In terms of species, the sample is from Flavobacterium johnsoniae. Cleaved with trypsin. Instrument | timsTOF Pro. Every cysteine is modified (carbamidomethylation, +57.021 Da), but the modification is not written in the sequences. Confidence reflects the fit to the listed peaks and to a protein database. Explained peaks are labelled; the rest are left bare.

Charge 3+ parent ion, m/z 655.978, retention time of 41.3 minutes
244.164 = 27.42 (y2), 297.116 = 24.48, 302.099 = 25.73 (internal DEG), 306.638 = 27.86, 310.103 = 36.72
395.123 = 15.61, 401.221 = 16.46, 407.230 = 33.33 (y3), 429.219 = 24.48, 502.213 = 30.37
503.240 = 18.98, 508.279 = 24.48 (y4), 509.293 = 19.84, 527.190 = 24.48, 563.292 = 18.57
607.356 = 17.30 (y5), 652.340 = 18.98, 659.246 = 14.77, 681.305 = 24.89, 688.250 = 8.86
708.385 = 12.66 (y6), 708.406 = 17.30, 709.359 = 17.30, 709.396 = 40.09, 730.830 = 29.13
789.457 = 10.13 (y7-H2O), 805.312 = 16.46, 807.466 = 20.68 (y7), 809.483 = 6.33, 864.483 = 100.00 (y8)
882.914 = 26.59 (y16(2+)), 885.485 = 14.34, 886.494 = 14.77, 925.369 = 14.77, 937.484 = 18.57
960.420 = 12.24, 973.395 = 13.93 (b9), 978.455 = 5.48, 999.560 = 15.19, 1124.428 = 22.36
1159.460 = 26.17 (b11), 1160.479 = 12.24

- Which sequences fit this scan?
  NSIGHGYEDEGVTVTYPK
Probability: 0.99
Other possibilities: nothing close